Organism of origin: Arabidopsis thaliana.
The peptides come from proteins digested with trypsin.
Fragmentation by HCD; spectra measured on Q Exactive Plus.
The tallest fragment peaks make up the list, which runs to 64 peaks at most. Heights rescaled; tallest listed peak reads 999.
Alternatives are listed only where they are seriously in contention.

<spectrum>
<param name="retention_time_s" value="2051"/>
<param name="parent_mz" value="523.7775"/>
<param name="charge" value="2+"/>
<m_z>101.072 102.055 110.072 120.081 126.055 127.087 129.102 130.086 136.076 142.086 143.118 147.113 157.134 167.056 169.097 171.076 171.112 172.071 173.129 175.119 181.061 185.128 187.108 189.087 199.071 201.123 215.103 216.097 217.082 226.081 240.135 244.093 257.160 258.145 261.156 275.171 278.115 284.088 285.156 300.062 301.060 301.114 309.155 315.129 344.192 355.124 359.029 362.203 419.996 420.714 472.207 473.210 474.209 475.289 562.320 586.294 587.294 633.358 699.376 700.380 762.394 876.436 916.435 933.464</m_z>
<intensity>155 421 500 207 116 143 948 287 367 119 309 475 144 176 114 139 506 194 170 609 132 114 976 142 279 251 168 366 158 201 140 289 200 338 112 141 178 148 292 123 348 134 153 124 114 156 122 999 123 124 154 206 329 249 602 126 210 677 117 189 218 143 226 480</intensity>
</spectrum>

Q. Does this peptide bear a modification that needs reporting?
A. None.

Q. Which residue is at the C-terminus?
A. Lysine (K).

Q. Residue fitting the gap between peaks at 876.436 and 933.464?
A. A residue mass of 57.021, that of glycine (G), matches the observed gap of 57.028.

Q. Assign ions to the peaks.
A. 147.113 (y1 +K), 275.171 (y2 +Q), 362.203 (y3 +S), 475.289 (y4 +I), 562.320 (y5 +S), 633.358 (y6 +A), 762.394 (y7 +E), 876.436 (y8 +N), 933.464 (y9 +G), 171.112 (b2 +LG), 285.156 (b3 +N), 129.102 (y1-18), 130.086 (y1-17), 258.145 (y2-17), 344.192 (y3-18), 916.435 (y9-17), 143.118 (a2), 257.160 (a3), 301.114 (int. GNE), 315.129 (int. NEA), 101.072 (Q immonium), 102.055 (E immonium)

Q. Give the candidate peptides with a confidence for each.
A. LGNEASISQK
P(correct): 99%
Close rivals: -